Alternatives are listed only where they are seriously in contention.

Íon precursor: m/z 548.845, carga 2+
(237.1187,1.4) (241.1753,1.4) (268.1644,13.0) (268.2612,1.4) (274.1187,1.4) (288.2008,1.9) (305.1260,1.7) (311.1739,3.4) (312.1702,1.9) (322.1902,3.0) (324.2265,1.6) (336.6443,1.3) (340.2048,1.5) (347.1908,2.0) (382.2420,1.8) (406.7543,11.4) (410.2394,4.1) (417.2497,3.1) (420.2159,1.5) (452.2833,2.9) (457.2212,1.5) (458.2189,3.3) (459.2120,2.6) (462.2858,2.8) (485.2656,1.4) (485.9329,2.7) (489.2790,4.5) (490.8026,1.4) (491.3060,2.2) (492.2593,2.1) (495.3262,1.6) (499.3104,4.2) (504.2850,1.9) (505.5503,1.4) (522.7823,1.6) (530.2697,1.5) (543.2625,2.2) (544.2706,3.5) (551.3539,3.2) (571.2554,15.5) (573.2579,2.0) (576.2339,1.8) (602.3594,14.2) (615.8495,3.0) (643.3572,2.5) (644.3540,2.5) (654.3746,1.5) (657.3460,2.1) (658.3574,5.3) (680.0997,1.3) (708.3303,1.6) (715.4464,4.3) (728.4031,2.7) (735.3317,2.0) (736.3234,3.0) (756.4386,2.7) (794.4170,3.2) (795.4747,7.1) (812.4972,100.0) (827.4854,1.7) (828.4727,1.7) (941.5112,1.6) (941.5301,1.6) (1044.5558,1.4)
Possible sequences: {"VK(cam)PLLQVSR": "fair, 70%", "(cam)-VKPLLQVSR": "speculative, 15%"}
The site of the modification is ambiguous.
Protein: Myosin-9 (MYH9, P35579)
Position in protein: 834-842
Neutral mass: 1095.675 Da
Explained peaks, assuming the first:
b2-NH3 268.1644
int PLL 324.2265
b3 382.2420
y7^2+ 406.7543
int PLLQ 452.2833
y4 489.2790
y8-NH3^2+ 490.8026
b4 495.3262
y8^2+ 499.3104
int PLLQV 551.3539
y5 602.3594
y6 715.4464
y7-NH3 795.4747
y7 812.4972

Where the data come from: Organism(s): Homo sapiens. Conditions of this sample: strain: FreeStyle 293-F; material: cells; treatment: glucagon (1-29); dose: 1 µM; time: 10 min. The protease here was trypsin.